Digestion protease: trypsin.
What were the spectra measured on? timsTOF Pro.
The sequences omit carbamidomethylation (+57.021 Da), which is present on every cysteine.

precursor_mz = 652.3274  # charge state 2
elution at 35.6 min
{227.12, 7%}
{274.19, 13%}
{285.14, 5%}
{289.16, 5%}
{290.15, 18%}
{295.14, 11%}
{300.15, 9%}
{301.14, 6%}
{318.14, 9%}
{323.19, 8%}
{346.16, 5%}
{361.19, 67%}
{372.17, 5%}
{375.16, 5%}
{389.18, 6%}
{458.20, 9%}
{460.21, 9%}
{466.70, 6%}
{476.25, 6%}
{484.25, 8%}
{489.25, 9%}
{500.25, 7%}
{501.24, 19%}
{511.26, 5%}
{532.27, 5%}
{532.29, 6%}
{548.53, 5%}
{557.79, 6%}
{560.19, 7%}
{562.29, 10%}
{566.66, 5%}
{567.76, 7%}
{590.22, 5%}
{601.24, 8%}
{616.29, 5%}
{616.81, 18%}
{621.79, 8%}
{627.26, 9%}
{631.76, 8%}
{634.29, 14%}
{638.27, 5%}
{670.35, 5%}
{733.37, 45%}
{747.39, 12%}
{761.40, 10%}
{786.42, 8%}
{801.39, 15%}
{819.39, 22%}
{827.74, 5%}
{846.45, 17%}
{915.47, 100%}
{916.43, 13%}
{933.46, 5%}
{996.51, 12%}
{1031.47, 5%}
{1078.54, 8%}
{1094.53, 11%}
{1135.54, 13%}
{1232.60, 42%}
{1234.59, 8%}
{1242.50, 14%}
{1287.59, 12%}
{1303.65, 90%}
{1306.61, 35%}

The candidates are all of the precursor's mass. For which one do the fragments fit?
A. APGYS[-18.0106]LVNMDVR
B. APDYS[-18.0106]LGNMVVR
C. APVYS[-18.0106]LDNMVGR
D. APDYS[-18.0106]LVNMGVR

A - APGYS[-18.0106]LVNMDVR. b and y ions with a match: 12 for A, 4 for B, 5 for C and 4 for D.

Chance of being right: 90%
Labelled peaks: [(274.19, "y2"), (361.19, "a4"), (389.18, "b4"), (458.20, "b5"), (500.25, "int. PGYS[-18.0106]L"), (616.29, "y5-H2O"), (616.81, "y11(2+)"), (634.29, "y5"), (670.35, "b7"), (733.37, "y6"), (846.45, "y7"), (915.47, "y8"), (1078.54, "y9"), (1135.54, "y10"), (1232.60, "y11"), (1303.65, "parent")]